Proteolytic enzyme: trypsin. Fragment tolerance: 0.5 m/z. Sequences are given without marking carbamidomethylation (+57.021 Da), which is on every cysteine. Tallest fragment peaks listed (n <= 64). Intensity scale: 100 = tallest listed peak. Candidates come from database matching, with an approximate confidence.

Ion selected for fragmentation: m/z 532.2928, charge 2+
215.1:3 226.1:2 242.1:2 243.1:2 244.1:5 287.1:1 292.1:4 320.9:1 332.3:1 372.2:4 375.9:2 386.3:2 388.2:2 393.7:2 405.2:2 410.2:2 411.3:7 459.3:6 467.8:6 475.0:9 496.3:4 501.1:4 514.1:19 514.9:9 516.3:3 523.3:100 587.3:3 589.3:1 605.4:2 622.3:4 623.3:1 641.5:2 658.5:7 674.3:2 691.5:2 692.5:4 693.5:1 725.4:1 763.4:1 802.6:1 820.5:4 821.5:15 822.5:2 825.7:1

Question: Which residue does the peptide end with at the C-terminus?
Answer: Lysine, symbol K.

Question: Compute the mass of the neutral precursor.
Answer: 1062.571 Da. Working: subtract the proton mass 1.00728 from the m/z, then multiply by 2.

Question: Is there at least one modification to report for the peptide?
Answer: No.

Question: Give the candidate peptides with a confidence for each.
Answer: ELYQASKPK
Match probability: 0.99

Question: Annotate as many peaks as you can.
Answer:
- prec-H2O^2, 523.3
- y7, 821.5
- y6, 658.5
- y8^2, 467.8
- y2, 244.1
- b7, 820.5
- b6, 692.5
- y3, 372.2
- b4-H2O, 516.3
- b5-H2O, 587.3
- a2, 215.1
- y7 M+1, 822.5
- b5, 605.4
- b3-H2O, 388.2
- b6 M+1, 693.5

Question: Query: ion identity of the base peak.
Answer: The peak at m/z 523.3 is prec-H2O^2: the whole peptide after loss of water.

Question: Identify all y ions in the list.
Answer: y2, y3, y6, y7 and y8.